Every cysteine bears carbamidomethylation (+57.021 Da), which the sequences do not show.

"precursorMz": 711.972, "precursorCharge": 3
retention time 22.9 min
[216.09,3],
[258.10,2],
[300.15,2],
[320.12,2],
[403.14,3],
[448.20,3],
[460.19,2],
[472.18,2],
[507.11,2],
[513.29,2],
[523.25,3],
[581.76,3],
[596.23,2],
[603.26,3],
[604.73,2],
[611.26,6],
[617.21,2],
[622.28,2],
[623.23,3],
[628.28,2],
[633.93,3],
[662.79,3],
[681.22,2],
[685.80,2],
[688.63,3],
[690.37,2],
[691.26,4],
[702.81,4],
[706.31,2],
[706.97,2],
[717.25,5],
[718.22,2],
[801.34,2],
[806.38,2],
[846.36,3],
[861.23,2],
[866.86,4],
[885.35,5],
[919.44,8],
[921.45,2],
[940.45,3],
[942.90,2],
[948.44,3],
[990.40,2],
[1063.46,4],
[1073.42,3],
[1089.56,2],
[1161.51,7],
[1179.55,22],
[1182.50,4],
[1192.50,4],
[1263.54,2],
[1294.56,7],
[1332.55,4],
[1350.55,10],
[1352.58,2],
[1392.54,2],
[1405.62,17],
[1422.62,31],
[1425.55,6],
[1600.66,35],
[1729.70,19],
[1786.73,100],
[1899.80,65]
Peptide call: AYLGESYSAEDSHLYEDGK - 99%
Calculated mass: 2132.9175 Da
Source protein: Calcineurin-like phosphoesterase domain-containing protein (PDIGIT_LOCUS13526, A0A9W4UQM9)
Location: 629-647
Protein's organism: Periconia digitata
Measured neutral mass: 2132.894 Da
Marked peaks:
216.09	y4-NH3^2+
300.15	LGE internal
448.20	y4
611.26	y5
885.35	y16-NH3^2+
948.44	y8
1063.46	y9
1192.50	y10
1263.54	y11
1332.55	y12-H2O
1350.55	y12
1392.54	b13-H2O
1600.66	y14
1729.70	y15
1786.73	y16
1899.80	y17

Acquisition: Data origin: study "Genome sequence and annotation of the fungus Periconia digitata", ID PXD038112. The sample was taken from Periconia digitata. Sample details: strain: Y3 (CNCM I-4278); material: mycelium. Protein digestion was performed with trypsin. Data were collected on timsTOF Pro.